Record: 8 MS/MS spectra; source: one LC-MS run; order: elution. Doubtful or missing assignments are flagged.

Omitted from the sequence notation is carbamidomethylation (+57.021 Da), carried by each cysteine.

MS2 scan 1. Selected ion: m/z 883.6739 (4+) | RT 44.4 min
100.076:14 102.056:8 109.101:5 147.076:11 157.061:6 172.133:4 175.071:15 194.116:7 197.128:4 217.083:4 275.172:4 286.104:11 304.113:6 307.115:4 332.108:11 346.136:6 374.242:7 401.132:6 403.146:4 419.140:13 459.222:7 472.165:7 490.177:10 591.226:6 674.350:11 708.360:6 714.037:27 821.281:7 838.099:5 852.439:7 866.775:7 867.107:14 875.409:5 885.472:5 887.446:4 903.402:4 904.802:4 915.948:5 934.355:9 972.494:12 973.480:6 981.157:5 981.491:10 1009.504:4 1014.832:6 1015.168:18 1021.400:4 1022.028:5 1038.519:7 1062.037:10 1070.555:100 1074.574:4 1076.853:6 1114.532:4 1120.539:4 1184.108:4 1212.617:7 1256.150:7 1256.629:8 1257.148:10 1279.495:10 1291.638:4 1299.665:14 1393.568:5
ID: SSEDATDDISSGNIPVLQKDKDN[Deamidated]TNVNADVQKL (long shot, 25%) / SSEDATDDISSGNIPVLQKDKDNTN[Deamidated]VNADVQKL (long shot, 20%) / SSEDATDDISSGNIPVLQKDKDNTNVN[Deamidated]ADVQKL (long shot, 20%) / SSEDATDDISSGNIPVLQ[Deamidated]KDKDNTNVNADVQKL (long shot, 10%) / anything else (long shot, 25%)
Localization is not certain.
Peak annotations, taking the likeliest candidate:
  102.056 imm. E
  147.076 a(2)
  157.061 b(2)-H2O
  175.071 b(2)
  197.128 internal PV
  217.083 internal SE
  286.104 b(3)-H2O
  304.113 b(3)
  332.108 internal SED
  346.136 internal SSGN
  401.132 b(4)-H2O
  403.146 internal SEDA
  419.140 b(4)
  472.165 b(5)-H2O
  490.177 b(5)
  591.226 b(6)
  714.037 y(19)+++
  821.281 b(8)
  866.775 y(24)+++
  867.107 y(24)+++ M+1
  915.948 y(16)++
  934.355 b(9)
  972.494 y(17)++
  981.157 y(27)+++
  981.491 y(27)+++ M+1
  1014.832 y(28)+++
  1015.168 y(28)+++ M+1
  1021.400 b(10)
  1022.028 y(18)++
  1038.519 y(29)+++
  1062.037 y(19)-NH3++
  1070.555 y(19)++
  1076.853 y(30)+++
  1184.108 y(21)++
  1212.617 y(22)++
  1256.150 y(23)++
  1279.495 b(13)
  1299.665 y(24)++

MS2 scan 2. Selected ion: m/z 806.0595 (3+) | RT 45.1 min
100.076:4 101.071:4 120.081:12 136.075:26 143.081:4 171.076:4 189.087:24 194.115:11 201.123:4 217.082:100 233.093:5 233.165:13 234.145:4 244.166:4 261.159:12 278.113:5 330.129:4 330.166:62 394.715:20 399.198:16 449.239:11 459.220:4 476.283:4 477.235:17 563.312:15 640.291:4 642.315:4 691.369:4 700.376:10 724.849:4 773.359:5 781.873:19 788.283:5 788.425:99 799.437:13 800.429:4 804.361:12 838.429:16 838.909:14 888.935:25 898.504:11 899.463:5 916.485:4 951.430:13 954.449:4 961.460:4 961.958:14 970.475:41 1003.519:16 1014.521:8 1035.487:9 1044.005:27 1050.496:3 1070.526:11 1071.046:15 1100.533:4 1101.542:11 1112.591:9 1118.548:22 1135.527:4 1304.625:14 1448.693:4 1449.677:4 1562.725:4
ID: SELFYTLNGSSVDSQPQSKSKN (near certain, 99%)
Modified residues: none; Precursor error: +0.5 ppm; Backbone bonds with an ion: 16 of 21; Taxon: Homo sapiens
Peak annotations:
  101.071 imm. Q
  120.081 imm. F
  136.075 imm. Y
  189.087 a(2)
  217.082 b(2)
  261.159 y(2)
  330.166 b(3)
  394.715 y(7)++
  449.239 a(4)
  459.220 b(4)-H2O
  476.283 y(4)
  477.235 b(4)
  563.312 y(5)
  640.291 b(5)
  691.369 y(6)
  724.849 y(14)++
  773.359 y(15)-NH3++
  781.873 y(15)++
  788.425 y(7)
  838.429 y(16)++
  888.935 y(17)++
  899.463 y(8)-NH3
  916.485 y(8)
  951.430 b(8)-NH3
  961.460 y(18)-H2O++
  961.958 y(18)-NH3++
  970.475 y(18)++
  1003.519 y(9)
  1035.487 y(19)-NH3++
  1044.005 y(19)++
  1100.533 y(20)++
  1118.548 y(10)
  1304.625 y(12)
  1448.693 y(14)
  1562.725 y(15)

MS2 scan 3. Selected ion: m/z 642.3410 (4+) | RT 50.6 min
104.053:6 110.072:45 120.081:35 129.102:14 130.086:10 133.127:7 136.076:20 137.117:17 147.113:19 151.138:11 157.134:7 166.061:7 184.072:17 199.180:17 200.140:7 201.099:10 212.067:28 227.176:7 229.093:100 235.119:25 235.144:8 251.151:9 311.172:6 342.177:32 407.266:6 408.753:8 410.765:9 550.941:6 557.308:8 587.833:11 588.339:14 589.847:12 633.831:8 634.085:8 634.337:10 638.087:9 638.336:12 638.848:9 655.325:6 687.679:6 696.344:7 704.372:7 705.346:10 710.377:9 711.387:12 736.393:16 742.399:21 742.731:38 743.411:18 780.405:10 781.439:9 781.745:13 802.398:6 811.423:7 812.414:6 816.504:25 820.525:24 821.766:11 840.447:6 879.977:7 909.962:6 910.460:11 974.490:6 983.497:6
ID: NNLPHHVHLTWYHTPNVVFIK (very likely, 90%)
Modified residues: none; Precursor error: -1.7 ppm; Backbone bonds with an ion: 7 of 20; Taxon: Homo sapiens
Peak annotations:
  110.072 imm. H
  120.081 imm. F
  129.102 y(1)-H2O
  130.086 y(1)-NH3
  136.076 imm. Y
  147.113 y(1)
  201.099 a(2)
  212.067 b(2)-NH3
  229.093 b(2)
  235.119 internal PH
  251.151 internal HL
  311.172 internal PNV
  342.177 b(3)
  407.266 y(3)
  408.753 y(7)++
  557.308 internal PNVVF
  638.087 precursor-NH3++++
  638.336 precursor-NH3++++ M+1
  687.679 b(17)+++
  742.399 y(18)+++
  742.731 y(18)+++ M+1
  812.414 b(7)
  816.504 y(7)

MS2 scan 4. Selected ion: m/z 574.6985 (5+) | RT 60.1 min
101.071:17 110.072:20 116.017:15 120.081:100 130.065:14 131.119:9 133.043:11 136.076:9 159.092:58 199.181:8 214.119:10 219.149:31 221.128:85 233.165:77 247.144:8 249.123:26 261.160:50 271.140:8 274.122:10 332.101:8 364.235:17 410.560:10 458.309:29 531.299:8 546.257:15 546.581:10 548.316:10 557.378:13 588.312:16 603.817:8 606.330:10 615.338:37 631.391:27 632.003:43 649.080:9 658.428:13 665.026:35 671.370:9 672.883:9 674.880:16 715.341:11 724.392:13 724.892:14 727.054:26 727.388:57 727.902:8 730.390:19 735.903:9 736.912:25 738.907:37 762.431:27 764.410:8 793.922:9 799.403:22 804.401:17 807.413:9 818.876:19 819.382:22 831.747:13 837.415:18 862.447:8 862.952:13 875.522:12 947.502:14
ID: IFVNGCWVGIHKDPEQLMN[Deamidated]TLRKL (toss-up, 50%) / IFVNGCWVGIHKDPEQ[Deamidated]LMNTLRKL (toss-up, 40%)
Localization is not certain.
Taxon: Homo sapiens
Peak annotations, taking the likeliest candidate:
  110.072 imm. H
  120.081 imm. F
  159.092 imm. W
  233.165 a(2)
  261.160 b(2)
  632.003 y(16)+++
  665.026 y(17)+++
  727.054 y(18)+++
  727.388 y(18)+++ M+1
  793.922 y(13)++
  799.403 y(20)+++
  837.415 y(21)+++
  862.447 y(14)++
  862.952 y(14)++ M+1
  947.502 y(16)++

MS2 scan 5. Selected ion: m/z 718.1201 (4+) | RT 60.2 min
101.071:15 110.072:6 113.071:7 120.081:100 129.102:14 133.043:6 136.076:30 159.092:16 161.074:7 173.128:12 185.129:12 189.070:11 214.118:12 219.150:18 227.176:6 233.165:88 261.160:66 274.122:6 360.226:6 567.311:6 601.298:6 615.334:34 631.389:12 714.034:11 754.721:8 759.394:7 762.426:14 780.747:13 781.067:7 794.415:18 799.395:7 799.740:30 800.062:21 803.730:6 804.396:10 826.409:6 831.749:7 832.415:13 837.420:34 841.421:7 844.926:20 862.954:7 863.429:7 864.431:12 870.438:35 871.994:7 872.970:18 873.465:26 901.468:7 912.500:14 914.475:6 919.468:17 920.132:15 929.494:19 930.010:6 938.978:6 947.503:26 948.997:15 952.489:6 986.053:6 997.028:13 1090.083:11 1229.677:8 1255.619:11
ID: IFVNGCWVGIHKDPEQLMN[Deamidated]TLRKL (toss-up, 40%) / IFVNGCWVGIHKDPEQ[Deamidated]LMNTLRKL (long shot, 20%) / anything else (toss-up, 40%)
Localization is not certain.
Peak annotations, taking the likeliest candidate:
  101.071 imm. Q
  110.072 imm. H
  120.081 imm. F
  133.043 imm. C(cam)
  159.092 imm. W
  214.118 internal VN
  233.165 a(2)
  261.160 b(2)
  360.226 b(3)
  615.334 y(10)-NH3++
  799.395 y(20)+++
  837.420 y(21)+++
  870.438 y(22)+++
  919.468 y(23)+++
  938.978 y(16)-NH3++
  947.503 y(16)++
  997.028 y(17)++
  1090.083 y(18)++
  1255.619 y(21)++

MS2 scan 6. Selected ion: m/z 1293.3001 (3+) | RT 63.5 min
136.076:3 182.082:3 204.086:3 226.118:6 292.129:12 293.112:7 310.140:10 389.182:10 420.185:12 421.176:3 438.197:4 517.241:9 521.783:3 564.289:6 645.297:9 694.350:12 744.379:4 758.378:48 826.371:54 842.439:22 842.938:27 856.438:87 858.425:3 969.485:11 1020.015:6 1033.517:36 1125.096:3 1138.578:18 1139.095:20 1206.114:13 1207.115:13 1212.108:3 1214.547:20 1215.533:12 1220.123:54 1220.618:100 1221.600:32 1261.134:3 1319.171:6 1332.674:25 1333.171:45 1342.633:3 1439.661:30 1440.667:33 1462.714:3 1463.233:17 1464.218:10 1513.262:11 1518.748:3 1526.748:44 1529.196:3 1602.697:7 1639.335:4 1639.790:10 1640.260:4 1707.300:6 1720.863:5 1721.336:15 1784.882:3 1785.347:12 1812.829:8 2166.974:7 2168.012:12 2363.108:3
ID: RIGRFGYGYGPYQPVPEQPLYPQPYQPQYQQY (very likely, 90%)
Modified residues: none; Precursor error: +2.5 ppm; Backbone bonds with an ion: 15 of 31; Taxon: Homo sapiens
Peak annotations:
  136.076 imm. Y
  182.082 y(1)
  226.118 internal QP
  292.129 y(2)-H2O
  293.112 y(2)-NH3
  310.140 y(2)
  389.182 internal PYQ
  420.185 y(3)-H2O
  421.176 y(3)-NH3
  438.197 y(3)
  517.241 internal QPYQ
  564.289 b(10)++
  645.297 internal PQYQQ
  694.350 b(12)++
  758.378 b(13)++
  826.371 y(6)
  856.438 b(15)++
  969.485 b(17)++
  1033.517 b(18)++
  1138.578 b(20)++
  1214.547 y(9)
  1220.123 b(21)++
  1220.618 b(21)++ M+1
  1332.674 b(23)++
  1333.171 b(23)++ M+1
  1439.661 y(11)
  1440.667 y(11) M+1
  1462.714 b(25)++
  1526.748 b(26)++
  1602.697 y(12)
  1639.335 b(28)++
  1720.863 b(29)++
  1784.882 b(30)++
  1812.829 y(14)
  2166.974 y(17)
  2363.108 y(19)

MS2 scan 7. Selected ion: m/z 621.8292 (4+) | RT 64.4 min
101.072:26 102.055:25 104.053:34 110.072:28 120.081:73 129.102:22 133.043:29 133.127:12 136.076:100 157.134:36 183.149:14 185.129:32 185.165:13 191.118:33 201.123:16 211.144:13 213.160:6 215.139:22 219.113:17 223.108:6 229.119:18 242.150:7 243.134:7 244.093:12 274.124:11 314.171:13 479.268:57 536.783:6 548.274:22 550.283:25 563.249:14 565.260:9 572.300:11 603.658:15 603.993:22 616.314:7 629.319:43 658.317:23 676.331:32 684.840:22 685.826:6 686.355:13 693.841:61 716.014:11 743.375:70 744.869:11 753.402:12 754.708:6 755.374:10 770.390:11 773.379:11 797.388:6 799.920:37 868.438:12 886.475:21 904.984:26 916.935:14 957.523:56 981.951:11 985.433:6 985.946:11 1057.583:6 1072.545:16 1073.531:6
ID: AFQDTLPLLVENADPEWKKRN (near certain, 99%)
Modified residues: none; Precursor error: +2.7 ppm; Backbone bonds with an ion: 11 of 20; Taxon: Homo sapiens
Peak annotations:
  101.072 imm. Q
  102.055 imm. E
  120.081 imm. F
  183.149 internal LP-CO
  185.165 internal LV-CO
  191.118 a(2)
  201.123 internal VE-CO
  211.144 internal LP
  213.160 internal LV
  215.139 internal TL
  219.113 b(2)
  229.119 internal VE
  244.093 internal QD
  479.268 y(7)++
  536.783 y(8)++
  563.249 b(5)
  572.300 y(9)++
  603.658 y(15)+++
  603.993 y(15)+++ M+1
  629.319 y(10)++
  658.317 b(6)-H2O
  676.331 b(6)
  684.840 y(11)-H2O++
  693.841 y(11)++
  743.375 y(12)++
  755.374 b(7)-H2O
  773.379 b(7)
  799.920 y(13)++
  886.475 b(8)
  904.984 y(15)++
  957.523 y(7)
  1072.545 y(8)

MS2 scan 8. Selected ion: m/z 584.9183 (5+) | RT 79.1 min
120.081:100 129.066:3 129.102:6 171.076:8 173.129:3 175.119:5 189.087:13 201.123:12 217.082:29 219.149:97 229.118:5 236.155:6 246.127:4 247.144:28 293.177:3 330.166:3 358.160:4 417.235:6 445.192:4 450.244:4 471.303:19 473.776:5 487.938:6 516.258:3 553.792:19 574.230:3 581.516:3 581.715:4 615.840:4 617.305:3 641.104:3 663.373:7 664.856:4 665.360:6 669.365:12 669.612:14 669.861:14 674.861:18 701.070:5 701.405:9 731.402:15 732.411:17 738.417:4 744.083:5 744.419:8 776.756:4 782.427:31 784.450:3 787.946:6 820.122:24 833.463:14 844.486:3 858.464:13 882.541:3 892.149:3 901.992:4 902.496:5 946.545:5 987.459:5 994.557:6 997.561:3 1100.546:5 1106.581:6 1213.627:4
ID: FVTDIDELGKDLLLKCLTFN[Deamidated]PAKRI (very likely, 90%)
Modified residues: deamidation on N20; Precursor error: -7.8 ppm; Backbone bonds with an ion: 12 of 24; Taxon: Homo sapiens
Peak annotations:
  120.081 imm. F
  219.149 a(2)
  247.144 b(2)
  450.244 y(11)+++
  487.938 y(12)+++
  581.516 precursor-NH3^5
  581.715 precursor-NH3^5 M+1
  617.305 b(11)++
  663.373 y(17)+++
  674.861 y(11)++
  701.070 y(18)+++
  701.405 y(18)+++ M+1
  731.402 y(12)++
  744.083 y(19)+++
  744.419 y(19)+++ M+1
  782.427 y(20)+++
  787.946 y(13)++
  820.122 y(21)+++
  844.486 y(14)++
  858.464 y(22)+++
  892.149 y(23)+++
  901.992 y(15)++
  902.496 y(15)++ M+1
  994.557 y(17)++
  1100.546 b(10)-H2O

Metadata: Sample origin: Homo sapiens. Experimental condition: strain: Jurkat; extract: K-GG peptide immunoprecipitation; method: SILAC triple labelling (light/medium/heavy), basic reversed-phase fractionation; fraction: basic reversed-phase fraction 8. For these spectra the fragmentation method was HCD.